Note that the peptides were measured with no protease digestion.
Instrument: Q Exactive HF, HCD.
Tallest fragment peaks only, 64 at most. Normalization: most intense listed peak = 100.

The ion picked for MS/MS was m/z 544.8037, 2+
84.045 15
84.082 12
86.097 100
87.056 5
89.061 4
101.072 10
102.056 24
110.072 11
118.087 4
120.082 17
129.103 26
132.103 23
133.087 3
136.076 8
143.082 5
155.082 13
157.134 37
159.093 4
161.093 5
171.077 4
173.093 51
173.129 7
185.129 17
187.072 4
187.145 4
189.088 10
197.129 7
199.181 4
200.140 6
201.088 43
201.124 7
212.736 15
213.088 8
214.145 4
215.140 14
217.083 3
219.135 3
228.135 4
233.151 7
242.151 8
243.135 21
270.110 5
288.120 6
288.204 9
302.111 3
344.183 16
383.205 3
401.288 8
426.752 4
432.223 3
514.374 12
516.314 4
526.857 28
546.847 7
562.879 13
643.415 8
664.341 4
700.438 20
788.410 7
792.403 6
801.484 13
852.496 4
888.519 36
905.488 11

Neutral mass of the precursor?
Using (m/z − 1.00728) × 2, the mass is 1087.593 Da.

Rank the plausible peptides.
AESTGEIIRL [99%]

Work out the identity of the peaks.
immonium E-H2O 84.045
immonium L/I 86.097
immonium E 102.056
y(1) 132.103
internal-ST-CO 161.093
internal-ST-H2O 171.077
a(2) 173.093
internal-GE 187.072
internal-ST 189.088
b(2) 201.088
internal-EI-CO 215.140
internal-ES 217.083
internal-EI 243.135
b(3)-H2O 270.110
b(3) 288.120
y(2) 288.204
y(3) 401.288
y(4) 514.374
y(5) 643.415
y(6) 700.438
y(7) 801.484
y(8) 888.519

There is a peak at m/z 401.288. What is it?
The ion y(3) accounts for m/z 401.288: the last 3 residues (IRL), charge 1+.